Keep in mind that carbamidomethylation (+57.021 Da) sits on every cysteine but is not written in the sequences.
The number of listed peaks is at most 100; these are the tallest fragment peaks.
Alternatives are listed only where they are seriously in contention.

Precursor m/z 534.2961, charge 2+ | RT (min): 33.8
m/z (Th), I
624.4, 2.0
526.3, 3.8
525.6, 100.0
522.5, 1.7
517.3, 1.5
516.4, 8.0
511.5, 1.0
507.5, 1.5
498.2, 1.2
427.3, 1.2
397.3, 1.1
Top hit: QSDLVQHIK - 90%
Mods: none
Molecular formula: C46H78N14O15
Theoretical neutral mass: 1066.5771 Da
Mass error: +0.5 ppm
Bond coverage: 1 of 8
Ions assigned: y5 (624.4); b5-NH3 (526.3)

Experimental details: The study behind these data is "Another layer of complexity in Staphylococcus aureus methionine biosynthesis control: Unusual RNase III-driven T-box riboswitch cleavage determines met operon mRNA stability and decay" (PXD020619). The specimen is from Staphylococcus aureus subsp. aureus str. Newman. Protease for the digest: trypsin. The data were collected using CID fragmentation. Fragment tolerance: 0.5 m/z.